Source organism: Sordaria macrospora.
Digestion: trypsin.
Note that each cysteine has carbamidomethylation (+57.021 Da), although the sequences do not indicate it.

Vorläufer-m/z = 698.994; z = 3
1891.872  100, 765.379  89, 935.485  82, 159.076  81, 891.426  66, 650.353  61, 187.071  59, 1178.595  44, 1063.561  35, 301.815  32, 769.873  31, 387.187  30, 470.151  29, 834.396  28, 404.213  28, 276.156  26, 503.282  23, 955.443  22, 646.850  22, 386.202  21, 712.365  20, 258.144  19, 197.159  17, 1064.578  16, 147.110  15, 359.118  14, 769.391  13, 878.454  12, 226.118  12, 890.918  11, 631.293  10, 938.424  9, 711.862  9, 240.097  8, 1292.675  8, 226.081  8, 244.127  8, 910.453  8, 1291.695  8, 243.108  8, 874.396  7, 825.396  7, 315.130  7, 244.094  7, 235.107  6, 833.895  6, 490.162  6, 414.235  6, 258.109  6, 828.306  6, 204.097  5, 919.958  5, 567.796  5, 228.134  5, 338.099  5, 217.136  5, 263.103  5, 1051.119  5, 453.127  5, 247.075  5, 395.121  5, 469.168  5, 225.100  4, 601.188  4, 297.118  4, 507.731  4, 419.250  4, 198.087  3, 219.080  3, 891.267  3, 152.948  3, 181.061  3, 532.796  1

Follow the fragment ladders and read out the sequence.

With a charge of 3+, the precursor at m/z 698.994 amounts to 2093.960 Da as a neutral molecule.

Stepping through the y ions from the C-terminus, beginning from water plus a proton (19.018):
y1 147.110: +128.092 = K
y2 276.156: +129.046 = E
y3 404.213: +128.057 = Q
y4 503.282: +99.069 = V
y5 650.353: +147.071 = F
y6 765.379: +115.026 = D
y7 878.454: +113.075 = L/I
y8 935.485: +57.031 = G
y9 1063.561: +128.076 = K
y10 1178.595: +115.034 = D
y11 1291.695: +113.100 = L/I
From the final y ion to the whole peptide (MH+): 803.27 = a gap, left open

Here is the b series, read from the N-terminus and starting from a proton (1.007):
b(n) 187.071: +186.064 = tentatively W, or A + D, or E + G, order unknown
b(n) 315.130: +128.059 = Q

Given the precursor mass, the b ion at 315.130 and the y ion at 1291.695 break bonds that are 489.15 apart: a gap, left open

Result: [gap 186.064]Q[gap 489.15]LDKGLDFVQEK, incomplete where a mass is shown. Leu and Ile weigh the same, so both are written L.

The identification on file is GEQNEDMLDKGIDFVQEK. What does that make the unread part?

186.064 = GE (calculated 186.064)
489.15 = NEDM (calculated 489.153)
Whole peptide: calculated 2093.958 Da, measured 2093.960.

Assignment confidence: 0.99
Matched peaks:
ion	m/z
y1	147.110
a2	159.076
b2	187.071
int(DM-CO)	219.080
int(NE-H2O)	226.081
int(VQ)	228.134
int(DF-CO)	235.107
int(EQ-H2O)	240.097
int(QN)	243.108
int(NE)	244.094
int(DK)	244.127
int(DM)	247.075
int(EQ)	258.109
y2-H2O	258.144
int(DF)	263.103
y2	276.156
b3-H2O	297.118
b3	315.130
int(NED)	359.118
y3-H2O	386.202
y3-NH3	387.187
y3	404.213
int(LDKG)	414.235
int(NEDM)	490.162
y4	503.282
y5	650.353
y12^2	711.862
y6	765.379
y13^2	769.391
y14-NH3^2	825.396
y14^2	833.895
y7	878.454
y15^2	890.918
y8	935.485
y9	1063.561
y10	1178.595
y11	1291.695
y16-NH3	1891.872